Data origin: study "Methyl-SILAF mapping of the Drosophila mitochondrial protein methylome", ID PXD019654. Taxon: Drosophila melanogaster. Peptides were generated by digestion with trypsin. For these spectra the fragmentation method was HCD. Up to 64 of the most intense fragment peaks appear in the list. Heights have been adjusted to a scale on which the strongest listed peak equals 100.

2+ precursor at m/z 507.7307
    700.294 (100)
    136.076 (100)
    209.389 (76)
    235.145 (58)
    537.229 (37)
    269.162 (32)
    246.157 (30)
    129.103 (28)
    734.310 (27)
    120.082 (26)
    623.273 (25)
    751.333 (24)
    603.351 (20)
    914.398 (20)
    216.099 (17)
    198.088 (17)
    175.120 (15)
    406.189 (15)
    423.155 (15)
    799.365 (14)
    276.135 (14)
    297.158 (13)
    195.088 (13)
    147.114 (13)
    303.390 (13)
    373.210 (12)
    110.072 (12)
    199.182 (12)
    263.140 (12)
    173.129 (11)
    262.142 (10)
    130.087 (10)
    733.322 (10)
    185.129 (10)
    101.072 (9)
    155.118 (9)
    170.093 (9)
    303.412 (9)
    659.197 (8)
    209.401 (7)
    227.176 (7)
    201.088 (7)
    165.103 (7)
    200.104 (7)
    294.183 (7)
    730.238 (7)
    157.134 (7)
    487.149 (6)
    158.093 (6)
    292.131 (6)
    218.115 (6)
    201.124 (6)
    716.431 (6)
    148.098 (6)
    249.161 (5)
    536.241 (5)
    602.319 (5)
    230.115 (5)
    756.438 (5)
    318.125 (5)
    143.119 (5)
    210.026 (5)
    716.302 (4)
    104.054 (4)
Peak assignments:
ion	m/z
imm M	104.05
imm Y	136.08
y(1)-NH3+	158.09
y(1)+	175.12
b(3)-H2O+	198.09
b(3)+	216.10
b(4)-H2O+	297.16
y(2)-NH3+	318.13
y(3)+	406.19
y(4)+	537.23
y(5)+	700.29
y(6)+	799.37
Top candidate: GGTVYMAC[+57.0215]R
Match confidence: 99%
Competing matches: -
Elemental formula: C41H67N13O13S2 | Cleavages seen: 5 of 8 | Measured neutral mass: 1013.447 Da | Residues whose order the peaks leave open: G1-T3, A7-C8